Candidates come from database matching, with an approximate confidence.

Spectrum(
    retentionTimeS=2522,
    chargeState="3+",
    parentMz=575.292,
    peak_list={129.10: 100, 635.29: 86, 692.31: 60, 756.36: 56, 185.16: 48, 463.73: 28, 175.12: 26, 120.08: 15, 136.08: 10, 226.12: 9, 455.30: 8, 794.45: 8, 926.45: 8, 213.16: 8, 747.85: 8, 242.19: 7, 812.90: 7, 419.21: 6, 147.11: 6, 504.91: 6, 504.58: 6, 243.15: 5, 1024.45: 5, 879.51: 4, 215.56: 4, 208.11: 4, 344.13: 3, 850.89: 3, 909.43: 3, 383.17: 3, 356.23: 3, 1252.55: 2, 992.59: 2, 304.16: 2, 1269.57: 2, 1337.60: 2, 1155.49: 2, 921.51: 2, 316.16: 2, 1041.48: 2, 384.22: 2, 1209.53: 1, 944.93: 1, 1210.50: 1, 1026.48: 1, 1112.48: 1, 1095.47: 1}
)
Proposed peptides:
- VIKNPMDFSTMRER - 99%
Modifications: none; Chemical formula: C73H122N22O22S2; Calculated mass: 1722.8545 Da; Cleavages seen: 8 of 13; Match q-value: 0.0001; From protein: Bromodomain adjacent to zinc finger domain protein 2A (Baz2a, Q91YE5); Protein positions: 1817-1830; Precursor neutral mass: 1722.854 Da; Order not shown by the fragments: P5-M6, F8-R12
What each peak is: 120.08 = F immonium; 175.12 = y1; 185.16 = a2; 213.16 = b2; 242.19 = int IK; 243.15 = int KN; 304.16 = y2; 344.13 = int PMD; 356.23 = int IKN; 455.30 = b4; 463.73 = y7^2; 504.58 = y12^3; 504.91 = y12^3 M+1; 635.29 = y10^2; 692.31 = y11^2; 747.85 = y12-17^2; 756.36 = y12^2; 812.90 = y13^2; 909.43 = y7-17; 926.45 = y7; 1024.45 = y8-17; 1041.48 = y8; 1155.49 = y9-17; 1252.55 = y10-17; 1269.57 = y10

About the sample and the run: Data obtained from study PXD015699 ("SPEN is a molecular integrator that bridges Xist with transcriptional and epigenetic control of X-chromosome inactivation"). Sampled organism(s): Mus musculus. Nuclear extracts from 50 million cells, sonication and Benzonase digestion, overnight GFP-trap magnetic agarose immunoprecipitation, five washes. Conditions of this sample: material: nuclear extract; extract: GFP-trap immunoprecipitate. Enzyme used for proteolysis: trypsin. Fragmentation by HCD; spectra measured on Q Exactive HF-X.